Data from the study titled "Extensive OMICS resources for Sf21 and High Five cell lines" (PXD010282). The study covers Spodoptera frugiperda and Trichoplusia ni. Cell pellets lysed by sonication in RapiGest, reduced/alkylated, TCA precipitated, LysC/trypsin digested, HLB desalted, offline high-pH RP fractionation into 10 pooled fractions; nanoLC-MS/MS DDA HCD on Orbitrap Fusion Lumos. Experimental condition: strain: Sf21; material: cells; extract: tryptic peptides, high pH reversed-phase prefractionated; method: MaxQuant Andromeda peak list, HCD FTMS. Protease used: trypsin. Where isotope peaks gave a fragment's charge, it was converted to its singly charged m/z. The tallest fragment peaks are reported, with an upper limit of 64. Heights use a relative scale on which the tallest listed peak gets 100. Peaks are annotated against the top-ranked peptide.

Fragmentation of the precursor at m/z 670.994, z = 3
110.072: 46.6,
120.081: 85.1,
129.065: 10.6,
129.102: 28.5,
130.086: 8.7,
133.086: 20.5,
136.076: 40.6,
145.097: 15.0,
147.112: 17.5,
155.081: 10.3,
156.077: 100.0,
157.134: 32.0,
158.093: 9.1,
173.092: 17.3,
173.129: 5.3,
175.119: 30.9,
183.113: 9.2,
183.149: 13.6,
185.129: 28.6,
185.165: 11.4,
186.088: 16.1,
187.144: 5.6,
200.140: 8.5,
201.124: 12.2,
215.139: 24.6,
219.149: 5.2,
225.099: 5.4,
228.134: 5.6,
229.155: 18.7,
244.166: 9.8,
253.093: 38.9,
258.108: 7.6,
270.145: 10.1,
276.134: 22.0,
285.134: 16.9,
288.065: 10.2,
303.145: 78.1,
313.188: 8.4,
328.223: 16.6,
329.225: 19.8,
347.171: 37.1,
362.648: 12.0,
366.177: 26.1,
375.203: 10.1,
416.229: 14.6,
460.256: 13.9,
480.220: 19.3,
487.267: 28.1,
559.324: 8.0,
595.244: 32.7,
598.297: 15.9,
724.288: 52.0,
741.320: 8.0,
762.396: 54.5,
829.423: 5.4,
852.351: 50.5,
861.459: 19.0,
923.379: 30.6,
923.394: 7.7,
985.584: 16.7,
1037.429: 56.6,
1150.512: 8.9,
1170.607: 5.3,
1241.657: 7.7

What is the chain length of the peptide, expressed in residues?
The peptide has 17 residues.

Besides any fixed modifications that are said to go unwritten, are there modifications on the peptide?
No modification to report.

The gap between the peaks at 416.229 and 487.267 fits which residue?
Between the peaks lies a gap of 71.038, matching alanine (A), for which the residue mass is 71.037.

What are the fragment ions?
y1 156.08; y2 303.15; y3 416.23; y4 487.27; y6 762.40; y7 861.46; b2 253.09; b3 366.18; b4 480.22; b5 595.24; b6 724.29; b6++ 362.65; b7 852.35; b8 923.38; b9 1037.43; b10 1150.51; y2-H2O 285.13; y5-NH3 598.30; a2 225.10; int AL-CO 157.13; int AN-CO 158.09; int AL 185.13; int AN 186.09; int LN-CO 200.14; int LN 228.13; int EQ 258.11; int FQ 276.13; int QAL 313.19; int FQA 347.17; int VFQ 375.20; int FQAL 460.26; immonium H 110.07; immonium F 120.08

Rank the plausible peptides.
DHLNDEQANLVFQALFH
Estimated confidence: 99%

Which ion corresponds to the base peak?
The peak at m/z 156.077 is assigned to y1, which represents the last residue (H), charge 1+.

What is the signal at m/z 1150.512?
The peak at m/z 1150.512 is assigned to b10, which represents the first 10 residues (DHLNDEQANL), charge 1+.

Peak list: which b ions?
b2, b3, b4, b5, b6, b7, b8, b9 and b10.